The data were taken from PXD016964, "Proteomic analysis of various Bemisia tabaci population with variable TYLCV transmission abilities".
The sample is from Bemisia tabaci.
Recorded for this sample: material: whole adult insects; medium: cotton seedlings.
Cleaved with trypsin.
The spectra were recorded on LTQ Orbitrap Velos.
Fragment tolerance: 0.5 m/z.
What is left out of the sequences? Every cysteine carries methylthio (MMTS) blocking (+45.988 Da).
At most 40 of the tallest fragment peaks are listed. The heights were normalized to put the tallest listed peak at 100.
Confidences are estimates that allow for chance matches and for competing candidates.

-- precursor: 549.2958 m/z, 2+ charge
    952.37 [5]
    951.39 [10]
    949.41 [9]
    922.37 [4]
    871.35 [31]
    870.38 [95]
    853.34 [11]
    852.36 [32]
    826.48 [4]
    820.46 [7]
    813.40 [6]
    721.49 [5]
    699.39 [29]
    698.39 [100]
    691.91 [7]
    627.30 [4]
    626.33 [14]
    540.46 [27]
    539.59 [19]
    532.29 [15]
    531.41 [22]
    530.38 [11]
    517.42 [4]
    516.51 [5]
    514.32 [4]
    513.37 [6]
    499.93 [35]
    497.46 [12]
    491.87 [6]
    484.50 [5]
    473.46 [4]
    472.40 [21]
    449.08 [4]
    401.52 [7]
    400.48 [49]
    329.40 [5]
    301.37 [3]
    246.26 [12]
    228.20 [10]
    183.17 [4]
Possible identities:
- VKGDPEPEVK (99%)
Molecular formula: C48H80N12O17 | Error: +0.6 ppm | Matched intensity: 78% | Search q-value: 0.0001 | Protein: Uncharacterized protein (BEMITA_LOCUS10846, A0A9P0AKB1) | Organism: Bemisia tabaci | Neutral mass: 1096.577 Da | Order not shown by the fragments: P7-E8
Annotated peaks: 228.20 = b2, 246.26 = y2, 301.37 = y5++, 400.48 = b4, 401.52 = b4 isotope, 472.40 = y4, 473.46 = y4 isotope, 497.46 = b5, 499.93 = y9++, 540.46 = prec-H2O++, 626.33 = b6, 627.30 = b6 isotope, 698.39 = y6, 699.39 = y6 isotope, 813.40 = y7, 852.36 = b8, 853.34 = b8 isotope, 870.38 = y8, 871.35 = y8 isotope, 951.39 = b9, 952.37 = b9 isotope